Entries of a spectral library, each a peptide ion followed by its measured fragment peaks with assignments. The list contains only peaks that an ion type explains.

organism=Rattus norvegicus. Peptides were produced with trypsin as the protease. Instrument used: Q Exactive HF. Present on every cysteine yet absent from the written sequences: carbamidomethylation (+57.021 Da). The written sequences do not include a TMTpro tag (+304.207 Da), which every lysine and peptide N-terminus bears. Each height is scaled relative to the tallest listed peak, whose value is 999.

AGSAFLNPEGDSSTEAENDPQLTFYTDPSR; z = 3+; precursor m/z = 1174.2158
peak 120.081 / 62 (Imm-F)
peak 175.119 / 77 (y(1)+)
peak 226.119 / 129 (internal-PQ)
peak 227.103 / 56 (internal-PE)
peak 284.124 / 43 (internal-PEG)
peak 339.203 / 49 (internal-PQL)
peak 341.193 / 27 (y(3)-H2O+)
peak 342.177 / 36 (y(3)-NH3+)
peak 359.204 / 715 (y(3)+)
peak 376.252 / 68 (b(1)+)
peak 399.151 / 129 (internal-PEGD)
peak 433.273 / 24 (b(2)+)
peak 474.230 / 77 (y(4)+)
peak 486.183 / 49 (internal-PEGDS)
peak 520.305 / 62 (b(3)+)
peak 563.347 / 25 (a(4)+)
peak 575.278 / 108 (y(5)+)
peak 591.342 / 211 (b(4)+)
peak 710.416 / 60 (a(5)+)
peak 738.343 / 242 (y(6)+)
peak 738.411 / 425 (b(5)+)
peak 823.499 / 47 (a(6)+)
peak 851.494 / 466 (b(6)+)
peak 885.410 / 245 (y(7)+)
peak 937.542 / 93 (a(7)+)
peak 965.536 / 999 (b(7)+)
peak 986.458 / 353 (y(8)+)
peak 1099.542 / 152 (y(9)+)
peak 1191.640 / 109 (b(9)+)
peak 1227.601 / 32 (y(10)+)
peak 1248.655 / 34 (b(10)+)
peak 1307.631 / 33 (y(11)-NH3+)
peak 1324.654 / 750 (y(11)+)
peak 1363.682 / 83 (b(11)+)
peak 1439.681 / 93 (y(12)+)
peak 1450.713 / 57 (b(12)+)
peak 1537.743 / 31 (b(13)+)
peak 1553.724 / 116 (y(13)+)
peak 1682.765 / 73 (y(14)+)
peak 1753.803 / 80 (y(15)+)
peak 1767.836 / 28 (b(15)+)
P(correct): 99%

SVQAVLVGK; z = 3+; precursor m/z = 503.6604
peak 185.165 / 73 (internal-VL-CO)
peak 213.160 / 24 (internal-VL)
peak 305.214 / 46 (whole tag)
peak 392.246 / 72 (b(1)+)
peak 451.320 / 131 (y(1)+)
peak 463.320 / 14 (a(2)+)
peak 473.304 / 13 (b(2)-H2O+)
peak 491.315 / 180 (b(2)+)
peak 508.341 / 694 (y(2)+)
peak 591.378 / 22 (a(3)+)
peak 607.410 / 312 (y(3)+)
peak 619.373 / 577 (b(3)+)
peak 662.420 / 46 (a(4)+)
peak 673.382 / 10 (b(4)-NH3+)
peak 690.410 / 999 (b(4)+)
peak 720.494 / 138 (y(4)+)
peak 761.485 / 48 (a(5)+)
peak 789.478 / 415 (b(5)+)
peak 819.559 / 21 (y(5)+)
peak 902.562 / 75 (b(6)+)
P(correct): 99%